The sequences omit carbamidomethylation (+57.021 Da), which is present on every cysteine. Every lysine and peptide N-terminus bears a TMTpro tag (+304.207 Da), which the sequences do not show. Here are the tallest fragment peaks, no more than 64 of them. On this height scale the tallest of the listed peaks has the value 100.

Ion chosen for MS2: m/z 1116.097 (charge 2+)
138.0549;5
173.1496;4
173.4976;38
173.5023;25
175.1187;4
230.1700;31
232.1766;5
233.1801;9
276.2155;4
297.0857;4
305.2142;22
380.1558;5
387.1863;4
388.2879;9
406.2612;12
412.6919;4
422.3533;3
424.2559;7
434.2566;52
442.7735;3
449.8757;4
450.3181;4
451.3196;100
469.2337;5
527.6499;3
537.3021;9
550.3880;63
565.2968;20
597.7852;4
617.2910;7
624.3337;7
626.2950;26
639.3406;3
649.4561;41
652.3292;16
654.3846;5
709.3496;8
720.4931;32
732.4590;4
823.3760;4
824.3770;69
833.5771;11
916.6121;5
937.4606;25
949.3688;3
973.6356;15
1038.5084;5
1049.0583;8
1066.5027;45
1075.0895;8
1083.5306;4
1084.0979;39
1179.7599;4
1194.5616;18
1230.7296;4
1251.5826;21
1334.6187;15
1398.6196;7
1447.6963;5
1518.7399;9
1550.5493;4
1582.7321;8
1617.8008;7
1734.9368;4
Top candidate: EMSGDLEQGM[Oxidation]LAVVK
P(correct): 0.99
Alternatives: -
PTMs: oxidation on M10; Monoisotopic mass: 2230.1834 Da; Backbone bonds with an ion: 14 of 14; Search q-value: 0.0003; Stretches of unproven order: none
Fragment matches:
138.0549;5 = unassigned
173.1496;4 = unassigned
173.4976;38 = unassigned
173.5023;25 = unassigned
175.1187;4 = unassigned
230.1700;31 = unassigned
232.1766;5 = unassigned
233.1801;9 = unassigned
276.2155;4 = unassigned
297.0857;4 = unassigned
305.2142;22 = intact tag
380.1558;5 = unassigned
387.1863;4 = unassigned
388.2879;9 = unassigned
406.2612;12 = a1
412.6919;4 = unassigned
422.3533;3 = unassigned
424.2559;7 = unassigned
434.2566;52 = b1
442.7735;3 = unassigned
449.8757;4 = unassigned
450.3181;4 = unassigned
451.3196;100 = y1
469.2337;5 = unassigned
527.6499;3 = unassigned
537.3021;9 = a2
550.3880;63 = y2
565.2968;20 = b2
597.7852;4 = unassigned
617.2910;7 = unassigned
624.3337;7 = a3
626.2950;26 = unassigned
639.3406;3 = unassigned
649.4561;41 = y3
652.3292;16 = b3
654.3846;5 = unassigned
709.3496;8 = b4
720.4931;32 = y4
732.4590;4 = unassigned
823.3760;4 = unassigned
824.3770;69 = b5
833.5771;11 = y5
916.6121;5 = y6-CH4SO
937.4606;25 = b6
949.3688;3 = unassigned
973.6356;15 = y7-CH4SO
1038.5084;5 = a7
1049.0583;8 = unassigned
1066.5027;45 = b7
1075.0895;8 = unassigned
1083.5306;4 = unassigned
1084.0979;39 = precursor-CH4SO²⁺
1179.7599;4 = unassigned
1194.5616;18 = b8
1230.7296;4 = y9-CH4SO
1251.5826;21 = b9
1334.6187;15 = b10-CH4SO
1398.6196;7 = b10
1447.6963;5 = b11-CH4SO
1518.7399;9 = b12-CH4SO
1550.5493;4 = unassigned
1582.7321;8 = b12
1617.8008;7 = b13-CH4SO
1734.9368;4 = unassigned

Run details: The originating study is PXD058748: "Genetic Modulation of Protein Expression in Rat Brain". The sample originates from Rattus norvegicus. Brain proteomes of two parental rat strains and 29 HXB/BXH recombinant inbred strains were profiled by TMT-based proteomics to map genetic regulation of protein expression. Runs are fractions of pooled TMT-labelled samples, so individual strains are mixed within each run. Conditions of this sample: material: whole brain. The sample was digested using trypsin. MS/MS on Orbitrap Fusion, fragmentation by HCD.